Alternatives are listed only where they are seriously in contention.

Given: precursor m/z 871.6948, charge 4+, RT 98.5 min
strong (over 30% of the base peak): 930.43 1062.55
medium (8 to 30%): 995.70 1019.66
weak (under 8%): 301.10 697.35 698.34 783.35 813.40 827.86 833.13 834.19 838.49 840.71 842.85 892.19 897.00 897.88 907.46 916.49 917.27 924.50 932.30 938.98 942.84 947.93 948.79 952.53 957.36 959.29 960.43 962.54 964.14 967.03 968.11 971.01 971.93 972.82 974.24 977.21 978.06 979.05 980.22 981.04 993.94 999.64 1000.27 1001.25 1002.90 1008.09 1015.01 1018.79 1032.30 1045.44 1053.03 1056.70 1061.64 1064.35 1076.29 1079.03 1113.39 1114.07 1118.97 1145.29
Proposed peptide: (+42.01)-TIPDKQLAAVFHTHGGPENVKFEEVPVAEPGQ
Confidence: 90%
Also possible: none
Formula: C157H239N41O49
Theoretical neutral mass: 3482.7470 Da
Precursor error: +0.9 ppm
Share of listed intensity explained: 9%
Bond coverage: 3 of 31
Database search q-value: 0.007
Protein: Alcohol dehydrogenase (adh1, P00332)
Protein positions: 2-33
Taxon: Schizosaccharomyces pombe
Measured neutral mass: 3482.750 Da
Stretches of unproven order: T1-L7, A8-V25, P26-E29, P30-Q32
Peak identities: 301.10 = y3; 697.35 = y7; 698.34 = y7 iso1; 838.49 = b7; 1019.66 = b19-H2O++

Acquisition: The sample comes from Schizosaccharomyces pombe OY26. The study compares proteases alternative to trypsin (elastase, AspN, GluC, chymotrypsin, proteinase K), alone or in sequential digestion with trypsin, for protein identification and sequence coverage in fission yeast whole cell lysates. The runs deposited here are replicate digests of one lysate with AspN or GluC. Sample conditions: strain: oy26; material: whole cell lysate; extract: in-gel digest with AspN. The protein sample was treated with Asp-N for digestion. The instrument was LTQ Orbitrap Elite, and the fragmentation method was CID. Fragment m/z values are accurate only to about 0.5.